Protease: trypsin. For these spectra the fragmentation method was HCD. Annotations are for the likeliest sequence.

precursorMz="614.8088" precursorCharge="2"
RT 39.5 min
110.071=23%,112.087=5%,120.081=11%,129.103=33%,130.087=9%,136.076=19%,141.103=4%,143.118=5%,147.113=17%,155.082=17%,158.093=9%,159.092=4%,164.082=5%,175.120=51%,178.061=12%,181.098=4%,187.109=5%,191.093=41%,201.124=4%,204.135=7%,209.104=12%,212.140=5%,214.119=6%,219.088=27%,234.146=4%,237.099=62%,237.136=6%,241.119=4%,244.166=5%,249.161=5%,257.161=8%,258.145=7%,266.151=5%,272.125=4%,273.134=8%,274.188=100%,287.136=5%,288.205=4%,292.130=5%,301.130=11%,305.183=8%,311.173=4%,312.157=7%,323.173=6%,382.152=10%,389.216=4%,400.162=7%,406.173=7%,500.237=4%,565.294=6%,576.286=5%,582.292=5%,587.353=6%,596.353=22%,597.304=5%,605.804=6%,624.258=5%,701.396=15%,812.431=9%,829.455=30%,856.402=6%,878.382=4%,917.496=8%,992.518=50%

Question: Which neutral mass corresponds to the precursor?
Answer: 1227.603 Da, found by subtracting 1.00728 from the m/z and multiplying the difference by 2.

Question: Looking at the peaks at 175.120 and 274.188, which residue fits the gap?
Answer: Here the gap is 99.068, a match for valine (V) with its residue mass of 99.068.

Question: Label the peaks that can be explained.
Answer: y1 175.120; y2 274.188; y3 389.216; y5 587.353; y6 701.396; y7 829.455; y8 992.518; y9^2 565.294; b2 237.099; b3 400.162; y1-17 158.093; y2-17 257.161; y7-17 812.431; b2-18 219.088; b3-18 382.152; b5-18 624.258; a2 209.104; precursor-18^2 605.804; internal NV 214.119; internal HY-28 273.134; internal YQ 292.130; internal HY 301.130; internal YQN 406.173; imm H 110.071; imm R-17 112.087; imm Y 136.076

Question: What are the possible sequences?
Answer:
1) [Acetyl]-GHYQNVVDVR (99%)